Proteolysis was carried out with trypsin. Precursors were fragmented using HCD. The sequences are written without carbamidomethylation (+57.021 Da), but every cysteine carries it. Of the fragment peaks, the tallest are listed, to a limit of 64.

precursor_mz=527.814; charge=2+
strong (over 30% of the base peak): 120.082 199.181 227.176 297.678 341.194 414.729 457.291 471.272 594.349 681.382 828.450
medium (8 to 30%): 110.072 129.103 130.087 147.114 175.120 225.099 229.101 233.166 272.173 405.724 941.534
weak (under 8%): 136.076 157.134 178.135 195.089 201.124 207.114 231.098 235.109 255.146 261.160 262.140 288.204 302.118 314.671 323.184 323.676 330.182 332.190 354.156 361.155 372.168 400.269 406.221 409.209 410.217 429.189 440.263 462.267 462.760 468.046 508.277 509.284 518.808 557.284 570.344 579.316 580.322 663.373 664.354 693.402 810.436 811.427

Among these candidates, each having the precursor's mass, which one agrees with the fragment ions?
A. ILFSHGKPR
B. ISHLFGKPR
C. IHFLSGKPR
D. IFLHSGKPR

A fits best. b and y ions matched: 13 for A, 7 for B, 6 for C and 9 for D.

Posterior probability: 99%
Explained peaks:
175.120 → y1+ +R
272.173 → y2+ +P
400.269 → y3+ +K
457.291 → y4+ +G
594.349 → y5+ +H
297.678 → y5++
681.382 → y6+ +S
341.194 → y6++
828.450 → y7+ +F
414.729 → y7++
941.534 → y8+ +L
471.272 → y8++
227.176 → b2+ +IL
255.146 → y2-NH3+
440.263 → y4-NH3+
663.373 → y6-H2O+
664.354 → y6-NH3+
332.190 → y6-H2O++
810.436 → y7-H2O+
811.427 → y7-NH3+
405.724 → y7-H2O++
462.267 → y8-H2O++
462.760 → y8-NH3++
580.322 → b5-H2O+
199.181 → a2+
518.808 → parent-H2O++
195.089 → internal-HG
207.114 → internal-FS-CO
225.099 → internal-SH
233.166 → internal-LF-CO
235.109 → internal-FS
261.160 → internal-LF
323.184 → internal-HGK
354.156 → internal-FSH-H2O
372.168 → internal-FSH
410.217 → internal-SHGK
429.189 → internal-FSHG
110.072 → immonium H
120.082 → immonium F